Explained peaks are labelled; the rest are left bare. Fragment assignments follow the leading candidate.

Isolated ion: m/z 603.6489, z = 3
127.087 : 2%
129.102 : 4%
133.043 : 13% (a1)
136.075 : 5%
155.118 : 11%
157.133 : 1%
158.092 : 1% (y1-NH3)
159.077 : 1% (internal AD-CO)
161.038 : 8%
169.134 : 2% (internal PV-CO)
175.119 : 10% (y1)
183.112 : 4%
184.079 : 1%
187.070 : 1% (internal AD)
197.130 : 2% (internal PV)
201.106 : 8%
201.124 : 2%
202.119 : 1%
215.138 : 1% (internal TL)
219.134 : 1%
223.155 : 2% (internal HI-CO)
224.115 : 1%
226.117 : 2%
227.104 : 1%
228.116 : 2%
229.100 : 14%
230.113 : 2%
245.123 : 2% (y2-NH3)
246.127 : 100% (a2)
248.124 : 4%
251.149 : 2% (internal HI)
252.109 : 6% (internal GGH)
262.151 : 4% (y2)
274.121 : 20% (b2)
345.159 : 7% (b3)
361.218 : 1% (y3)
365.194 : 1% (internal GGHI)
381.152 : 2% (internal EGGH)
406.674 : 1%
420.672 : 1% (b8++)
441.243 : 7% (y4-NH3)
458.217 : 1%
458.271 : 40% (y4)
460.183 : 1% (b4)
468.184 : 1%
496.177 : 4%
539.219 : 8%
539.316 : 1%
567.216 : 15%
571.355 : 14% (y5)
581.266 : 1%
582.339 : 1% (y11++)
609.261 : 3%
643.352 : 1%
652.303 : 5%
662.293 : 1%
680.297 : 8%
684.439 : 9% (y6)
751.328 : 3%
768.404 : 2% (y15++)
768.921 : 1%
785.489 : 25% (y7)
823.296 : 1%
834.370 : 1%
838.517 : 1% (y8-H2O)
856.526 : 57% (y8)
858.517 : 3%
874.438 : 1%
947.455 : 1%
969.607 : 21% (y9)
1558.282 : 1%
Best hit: C[Carbamidomethyl]LADEGGHIATLLPVSR
Certainty: almost certain, 99%
PTMs: carbamidomethylation on C1 | Molecular formula: C77H129N23O25S | Calculated mass: 1807.9251 Da | Explained intensity: 72% | Backbone bonds with an ion: 13 of 16 | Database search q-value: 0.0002 | Precursor neutral mass: 1807.925 Da

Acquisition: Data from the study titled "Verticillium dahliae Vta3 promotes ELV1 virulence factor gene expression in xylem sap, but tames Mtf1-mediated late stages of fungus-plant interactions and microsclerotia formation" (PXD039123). Origin (species): Verticillium dahliae JR2. Experimental condition: strain: JR2; material: mycelium; medium: potato dextrose medium; time: 5 days growth; extract: GFP-Trap pull-down eluate. The digestion used trypsin. Acquired on Q Exactive HF. The software merged each recognised isotope cluster into one peak at charge 1.